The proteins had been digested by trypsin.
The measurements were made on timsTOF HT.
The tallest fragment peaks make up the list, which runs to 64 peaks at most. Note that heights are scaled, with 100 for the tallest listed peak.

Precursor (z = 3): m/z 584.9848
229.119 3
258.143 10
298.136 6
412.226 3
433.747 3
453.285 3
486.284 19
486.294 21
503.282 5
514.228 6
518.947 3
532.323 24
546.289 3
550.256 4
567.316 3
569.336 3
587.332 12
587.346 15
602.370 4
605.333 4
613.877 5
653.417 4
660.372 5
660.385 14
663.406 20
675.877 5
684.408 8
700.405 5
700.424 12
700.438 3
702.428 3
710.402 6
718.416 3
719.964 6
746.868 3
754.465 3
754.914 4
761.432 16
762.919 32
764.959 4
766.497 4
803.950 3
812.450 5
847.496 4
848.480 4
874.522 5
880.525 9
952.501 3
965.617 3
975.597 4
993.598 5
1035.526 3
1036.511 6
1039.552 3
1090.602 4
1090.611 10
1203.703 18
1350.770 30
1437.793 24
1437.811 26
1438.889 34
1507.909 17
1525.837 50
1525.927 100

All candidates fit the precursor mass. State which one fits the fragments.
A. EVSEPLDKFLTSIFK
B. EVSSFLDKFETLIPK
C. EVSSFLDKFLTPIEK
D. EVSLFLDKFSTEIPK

C, which is EVSSFLDKFLTPIEK. Matching the b and y ions to the spectrum gives 4 for A, 12 for B, 14 for C and 6 for D.

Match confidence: secure
Explained peaks: 762.92 -> y13^2, 1350.77 -> y11, 1437.79 -> y12, 486.29 -> y4, 1203.70 -> y10, 587.35 -> y5, 700.42 -> y6, 1090.61 -> y9, 258.14 -> y2-H2O, 298.14 -> b3-H2O, 710.40 -> y12-H2O^2, 1036.51 -> b9-NH3, 675.88 -> y11^2, 812.45 -> y14^2, 975.60 -> y8, 847.50 -> y7, 550.26 -> b5, 569.34 -> y5-H2O, 229.12 -> b2, 1035.53 -> b9-H2O, 803.95 -> y14-NH3^2